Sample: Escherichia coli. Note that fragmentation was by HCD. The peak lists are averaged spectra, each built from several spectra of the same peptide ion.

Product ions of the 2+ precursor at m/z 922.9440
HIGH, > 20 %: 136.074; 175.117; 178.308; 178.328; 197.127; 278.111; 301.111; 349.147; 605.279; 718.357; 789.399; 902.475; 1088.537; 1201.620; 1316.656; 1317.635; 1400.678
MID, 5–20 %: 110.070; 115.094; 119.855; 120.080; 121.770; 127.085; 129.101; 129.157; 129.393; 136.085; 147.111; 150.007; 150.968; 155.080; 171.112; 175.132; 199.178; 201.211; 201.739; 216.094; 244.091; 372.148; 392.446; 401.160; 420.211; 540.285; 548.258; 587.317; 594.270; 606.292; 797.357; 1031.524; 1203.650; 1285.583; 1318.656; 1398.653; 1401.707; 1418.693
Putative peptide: ADGPSTDLGELALGQNMR
Confidence in the match: 99%
Backbone bonds with an ion: 11 of 17
Annotated peaks:
* 175.117 = y1
* 216.094 = a3
* 244.091 = b3
* 401.160 = internal-PSTD
* 548.258 = y4
* 605.279 = y5
* 606.292 = y5 isotope
* 718.357 = y6
* 789.399 = y7
* 902.475 = y8
* 1031.524 = y9
* 1088.537 = y10
* 1201.620 = y11
* 1316.656 = y12
* 1400.678 = y13-NH3